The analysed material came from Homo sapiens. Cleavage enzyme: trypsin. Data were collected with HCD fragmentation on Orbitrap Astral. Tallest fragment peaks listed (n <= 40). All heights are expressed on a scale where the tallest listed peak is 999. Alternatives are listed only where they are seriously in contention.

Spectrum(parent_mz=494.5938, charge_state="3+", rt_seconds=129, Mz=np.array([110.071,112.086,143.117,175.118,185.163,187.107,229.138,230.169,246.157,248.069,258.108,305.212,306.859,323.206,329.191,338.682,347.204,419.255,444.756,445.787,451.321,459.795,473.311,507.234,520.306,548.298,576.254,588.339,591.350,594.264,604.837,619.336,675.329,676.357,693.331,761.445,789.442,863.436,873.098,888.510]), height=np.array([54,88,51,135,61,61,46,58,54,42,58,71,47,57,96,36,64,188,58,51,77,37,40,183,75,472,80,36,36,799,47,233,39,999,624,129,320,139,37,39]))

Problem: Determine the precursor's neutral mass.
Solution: With 1.00728 as the proton mass, (m/z − 1.00728) × 3 = 1480.760 Da.

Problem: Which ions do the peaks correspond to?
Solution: 112.086 Imm-R-NH3 | 175.118 y1 | 187.107 internal VS | 246.157 y2 | 248.069 internal SC[Carbamidomethyl] | 258.108 internal EAG | 305.212 tag ion | 329.191 y3-H2O | 347.204 y3 | 419.255 b1 | 507.234 y4 | 520.306 a2 | 548.298 b2 | 576.254 y5-H2O | 594.264 y5 | 619.336 b3 | 675.329 y6-H2O | 676.357 b4 | 693.331 y6 | 761.445 a5 | 789.442 b5 | 863.436 y8 | 888.510 b6

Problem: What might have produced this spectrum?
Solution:
1. [TMTpro]-NEAGIVSC[Carbamidomethyl]TAR | 0.99

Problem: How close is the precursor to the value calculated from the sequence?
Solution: The calculated m/z is 494.5949, so the error is -2.2 ppm.